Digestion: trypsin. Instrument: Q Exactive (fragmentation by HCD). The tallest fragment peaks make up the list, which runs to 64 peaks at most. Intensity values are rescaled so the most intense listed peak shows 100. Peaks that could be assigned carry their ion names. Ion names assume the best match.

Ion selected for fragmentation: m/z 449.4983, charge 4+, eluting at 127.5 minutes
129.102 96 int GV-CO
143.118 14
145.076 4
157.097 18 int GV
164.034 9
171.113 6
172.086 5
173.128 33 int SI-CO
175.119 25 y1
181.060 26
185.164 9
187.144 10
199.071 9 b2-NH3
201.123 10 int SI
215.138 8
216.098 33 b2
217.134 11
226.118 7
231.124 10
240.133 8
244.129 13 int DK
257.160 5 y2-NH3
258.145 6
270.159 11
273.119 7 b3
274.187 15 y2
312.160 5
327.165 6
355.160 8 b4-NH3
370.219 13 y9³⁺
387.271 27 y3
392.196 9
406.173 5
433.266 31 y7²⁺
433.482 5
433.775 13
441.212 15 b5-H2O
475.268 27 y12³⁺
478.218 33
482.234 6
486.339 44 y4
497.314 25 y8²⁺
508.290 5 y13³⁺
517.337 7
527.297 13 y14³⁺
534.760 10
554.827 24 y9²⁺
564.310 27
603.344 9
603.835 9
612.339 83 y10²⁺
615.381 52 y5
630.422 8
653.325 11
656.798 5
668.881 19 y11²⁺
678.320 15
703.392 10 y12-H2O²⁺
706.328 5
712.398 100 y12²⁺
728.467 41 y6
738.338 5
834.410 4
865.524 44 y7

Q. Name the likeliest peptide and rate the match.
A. SQGVSIDDKHIEVIVR
Estimated confidence: confident

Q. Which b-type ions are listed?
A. b2 and b3.

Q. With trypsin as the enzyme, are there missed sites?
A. It contains 1, located after K9.

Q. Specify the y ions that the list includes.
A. y1, y2, y3, y4, y5, y6, y7, y8, y9, y10, y11, y12, y13 and y14.